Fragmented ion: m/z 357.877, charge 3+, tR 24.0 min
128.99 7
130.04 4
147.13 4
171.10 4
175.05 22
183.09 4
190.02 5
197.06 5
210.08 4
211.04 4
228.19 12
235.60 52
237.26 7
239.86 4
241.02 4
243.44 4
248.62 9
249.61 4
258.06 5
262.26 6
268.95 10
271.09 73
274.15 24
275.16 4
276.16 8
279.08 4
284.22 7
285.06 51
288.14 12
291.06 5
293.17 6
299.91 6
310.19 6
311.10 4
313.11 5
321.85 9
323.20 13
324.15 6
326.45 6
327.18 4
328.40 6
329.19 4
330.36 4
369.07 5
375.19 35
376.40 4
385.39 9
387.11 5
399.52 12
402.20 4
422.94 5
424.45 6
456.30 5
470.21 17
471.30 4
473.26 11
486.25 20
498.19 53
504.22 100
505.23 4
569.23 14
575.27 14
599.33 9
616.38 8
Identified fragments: b4++ (235.60) | y2 (274.15) | y1 (175.05) | b4 (470.21) | b3-H2O (323.20) | b2 (228.19) | y4 (473.26) | b5 (599.33) | b4 iso1 (471.30)
Candidate: KVIEEQAVR [0.99]
Modified residues: none
Monoisotopic mass: 1070.6084 Da
Bonds covered: 5 of 8
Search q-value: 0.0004
Source protein: Small ribosomal subunit protein uS2 (rpsB, Q601Z3)
Species: Mesomycoplasma hyopneumoniae
Order not shown by the fragments: K1-V2, I3-E4, Q6-A7

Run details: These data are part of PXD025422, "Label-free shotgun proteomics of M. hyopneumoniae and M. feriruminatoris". The study's record names Mesomycoplasma hyopneumoniae 232 and Mycoplasma feriruminatoris. Experimental condition: strain: 232; material: cells; medium: Hayflick medium without glucose with 0.5% sodium pyruvate; time: 48 h growth. The proteins were cleaved with trypsin. Data were collected with CID fragmentation on LTQ Orbitrap Velos. Expect fragment mass errors of up to 0.5 m/z.